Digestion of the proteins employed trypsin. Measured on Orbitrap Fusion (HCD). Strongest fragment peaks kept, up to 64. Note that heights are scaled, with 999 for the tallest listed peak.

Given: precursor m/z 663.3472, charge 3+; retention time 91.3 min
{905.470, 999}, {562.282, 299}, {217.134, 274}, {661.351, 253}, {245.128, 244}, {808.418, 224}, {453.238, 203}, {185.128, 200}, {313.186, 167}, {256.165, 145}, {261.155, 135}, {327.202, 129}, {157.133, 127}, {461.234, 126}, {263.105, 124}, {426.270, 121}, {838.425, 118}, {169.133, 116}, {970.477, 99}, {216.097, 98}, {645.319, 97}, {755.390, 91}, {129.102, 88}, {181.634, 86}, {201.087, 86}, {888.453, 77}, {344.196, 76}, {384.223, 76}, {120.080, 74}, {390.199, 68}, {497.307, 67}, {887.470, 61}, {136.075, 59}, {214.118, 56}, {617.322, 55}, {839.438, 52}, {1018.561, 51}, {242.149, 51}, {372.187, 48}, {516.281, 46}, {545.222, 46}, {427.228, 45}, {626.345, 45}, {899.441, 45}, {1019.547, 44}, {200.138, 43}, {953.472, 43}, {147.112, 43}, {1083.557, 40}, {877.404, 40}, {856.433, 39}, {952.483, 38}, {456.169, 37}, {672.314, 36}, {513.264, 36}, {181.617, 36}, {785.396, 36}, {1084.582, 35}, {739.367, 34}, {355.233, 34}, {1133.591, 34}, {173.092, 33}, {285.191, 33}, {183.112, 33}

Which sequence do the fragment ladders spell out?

The precursor at m/z 663.3472, charge 3+, has a neutral mass of 1987.020 Da.

y series (read from the C-terminus; start 19.018, water plus a proton):
y1 147.112: +128.094 = K
y2 261.155: +114.043 = N
y3 390.199: +129.044 = E
y4 461.234: +71.035 = A
y5 562.282: +101.048 = T
y6 661.351: +99.069 = V
y7 808.418: +147.067 = F
y8 905.470: +97.052 = P
y9 1018.561: +113.091 = L/I
Going from the last y ion to the whole peptide (MH+): 969.47 = an unread stretch

Reading from the N-terminal end, the b series starts at a proton (1.007):
b2 185.128: +184.121 = a gap that may be A + L/I (this step gives no order)
b3 256.165: +71.037 = A
b4 327.202: +71.037 = A
b5 426.270: +99.068 = V
b6 497.307: +71.037 = A
b7 626.345: +129.038 = E
b8 755.390: +129.045 = E
b9 856.433: +101.043 = T
b10 970.477: +114.044 = N
b11 1083.557: +113.080 = L/I

Together the steps give [184.121 Da]AAVAEETNLPFVTAENK, with each open stretch written as its mass. Any L could be I.

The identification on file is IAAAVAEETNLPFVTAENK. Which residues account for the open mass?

- IA: calculated 184.121, observed 184.121
Calculated mass 1987.026 Da; observed 1987.020 Da.

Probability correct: 99%
Interpreted peaks:
y1: 147.112
y2: 261.155
y3: 390.199
y4: 461.234
y5: 562.282
y6: 661.351
y7: 808.418
y8: 905.470
y8^2+: 453.238
y9: 1018.561
y11^2+: 617.322
b2: 185.128
b3: 256.165
b4: 327.202
b5: 426.270
b6: 497.307
b7: 626.345
b8: 755.390
b9: 856.433
b10: 970.477
b11: 1083.557
y1-H2O: 129.102
y3-H2O: 372.187
b9-H2O: 838.425
a2: 157.133
internal TA: 173.092
internal AE: 201.087
internal AAA: 214.118
internal TN: 216.097
internal PF-CO: 217.134
internal AAV: 242.149
internal PF: 245.128
internal AAAV: 313.186
internal PFV: 344.196
internal PFVTA: 516.281
internal PFVTAE: 645.319
imm F: 120.080